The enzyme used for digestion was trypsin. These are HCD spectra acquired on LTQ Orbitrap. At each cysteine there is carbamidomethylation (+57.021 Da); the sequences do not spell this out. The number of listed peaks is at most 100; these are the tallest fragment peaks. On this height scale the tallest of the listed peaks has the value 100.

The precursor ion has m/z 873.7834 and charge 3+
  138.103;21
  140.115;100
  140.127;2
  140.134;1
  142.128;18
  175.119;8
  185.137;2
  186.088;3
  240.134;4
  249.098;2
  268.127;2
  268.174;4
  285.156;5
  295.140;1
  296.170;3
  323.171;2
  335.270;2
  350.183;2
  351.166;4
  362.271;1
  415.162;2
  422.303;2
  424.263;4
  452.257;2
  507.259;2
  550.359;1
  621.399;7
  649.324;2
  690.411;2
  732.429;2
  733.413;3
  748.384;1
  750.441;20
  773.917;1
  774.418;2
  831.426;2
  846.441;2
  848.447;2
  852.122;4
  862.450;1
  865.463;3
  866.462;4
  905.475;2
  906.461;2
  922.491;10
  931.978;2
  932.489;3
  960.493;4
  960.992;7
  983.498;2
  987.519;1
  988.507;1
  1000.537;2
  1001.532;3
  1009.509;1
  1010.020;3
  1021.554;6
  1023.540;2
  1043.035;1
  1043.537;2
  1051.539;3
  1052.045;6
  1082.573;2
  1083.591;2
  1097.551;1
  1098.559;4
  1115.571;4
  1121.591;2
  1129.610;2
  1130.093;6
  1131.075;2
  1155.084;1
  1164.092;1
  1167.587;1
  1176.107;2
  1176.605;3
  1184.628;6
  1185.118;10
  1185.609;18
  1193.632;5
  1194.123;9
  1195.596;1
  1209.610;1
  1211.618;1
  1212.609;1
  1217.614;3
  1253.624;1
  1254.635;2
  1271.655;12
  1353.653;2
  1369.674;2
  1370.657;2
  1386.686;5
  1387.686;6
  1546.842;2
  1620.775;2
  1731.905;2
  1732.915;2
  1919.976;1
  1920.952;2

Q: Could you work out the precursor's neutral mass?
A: Result 2618.328 Da; calc: (m/z − 1.00728) × 3.

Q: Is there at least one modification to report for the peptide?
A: Yes. To report: a deuterated dimethyl label on the N-terminus, oxidation on M5, a deuterated dimethyl label on K11 and a deuterated dimethyl label on K22.

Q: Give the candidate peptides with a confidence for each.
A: [+32.0564]-HQGVM[+15.9949]VGMGQK[+32.0564]DSYVGDEAQSK[+32.0564]R - 90%

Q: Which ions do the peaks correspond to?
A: 175.119 is y1, 335.270 is y2, 422.303 is y3, 550.359 is y4, 621.399 is y5, 750.441 is y6, 865.463 is y7, 922.491 is y8, 1021.554 is y9, 1184.628 is y10, 1271.655 is y11, 1386.686 is y12, 1546.842 is y13, 773.917 is y13^2, 1731.905 is y15, 866.462 is y15^2, 931.978 is y16^2, 1919.976 is y17, 960.493 is y17^2, 1010.020 is y18^2, 732.429 is y6-H2O, 733.413 is y6-NH3, 848.447 is y7-NH3, 905.475 is y8-NH3, 1167.587 is y10-NH3, 1253.624 is y11-H2O, 1254.635 is y11-NH3, 1369.674 is y12-NH3, 142.128 is a1, 285.156 is QGV internal, 774.418 is y13^2 isotope, 960.992 is y17^2 isotope, 1387.686 is y12 isotope, 1732.915 is y15 isotope

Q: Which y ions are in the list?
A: y1, y2, y3, y4, y5, y6, y7, y8, y9, y10, y11, y12, y13, y15, y16, y17 and y18.